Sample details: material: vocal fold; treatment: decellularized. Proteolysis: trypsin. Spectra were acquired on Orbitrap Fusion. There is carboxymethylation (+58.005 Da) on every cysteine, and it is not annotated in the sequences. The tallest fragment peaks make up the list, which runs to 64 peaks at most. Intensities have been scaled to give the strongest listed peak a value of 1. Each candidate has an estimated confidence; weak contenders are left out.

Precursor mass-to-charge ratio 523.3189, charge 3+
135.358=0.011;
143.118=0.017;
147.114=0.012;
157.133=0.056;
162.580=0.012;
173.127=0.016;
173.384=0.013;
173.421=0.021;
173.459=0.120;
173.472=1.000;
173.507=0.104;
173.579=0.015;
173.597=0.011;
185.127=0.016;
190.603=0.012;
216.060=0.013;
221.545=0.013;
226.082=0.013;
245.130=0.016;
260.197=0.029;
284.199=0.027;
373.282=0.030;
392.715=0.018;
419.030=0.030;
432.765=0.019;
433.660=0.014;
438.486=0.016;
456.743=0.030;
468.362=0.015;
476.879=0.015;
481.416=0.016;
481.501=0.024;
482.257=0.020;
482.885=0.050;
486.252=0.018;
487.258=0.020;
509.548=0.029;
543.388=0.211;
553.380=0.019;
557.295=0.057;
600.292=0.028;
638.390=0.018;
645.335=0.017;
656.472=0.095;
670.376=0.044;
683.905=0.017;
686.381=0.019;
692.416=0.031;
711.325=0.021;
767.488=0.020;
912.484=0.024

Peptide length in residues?
Residue count: 14.

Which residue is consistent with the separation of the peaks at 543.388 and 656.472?
Subtraction gives 113.084, which matches the residue mass of leucine or isoleucine (L/I) (113.084).

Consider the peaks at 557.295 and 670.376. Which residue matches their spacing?
The gap is 113.081, which matches leucine or isoleucine (L/I), residue mass 113.084.

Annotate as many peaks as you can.
y1 +K 147.114, y2 +L 260.197, y3 +L 373.282, y5 +GL 543.388, y6 +L 656.472, y12²⁺ 692.416, b2 +AL 185.127, b5 +KDE 557.295, b6 +I 670.376, b7²⁺ +N 392.715, b8 +Q 912.484, b8²⁺ 456.743, y12-NH3²⁺ 683.905, a2 157.133, internal-LGL 284.199

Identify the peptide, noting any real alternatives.
- ALKDEINQLGLLLK, secure

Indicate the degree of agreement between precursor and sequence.
The expected m/z is 523.3188, making the error +0.2 ppm.

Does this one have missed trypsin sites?
Missed cleavage count: 1; located after K3.

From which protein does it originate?
Golgin A4 (GOLGA4, A0A8D0SBL5), residues 805 to 818 (shared; other genes: 35).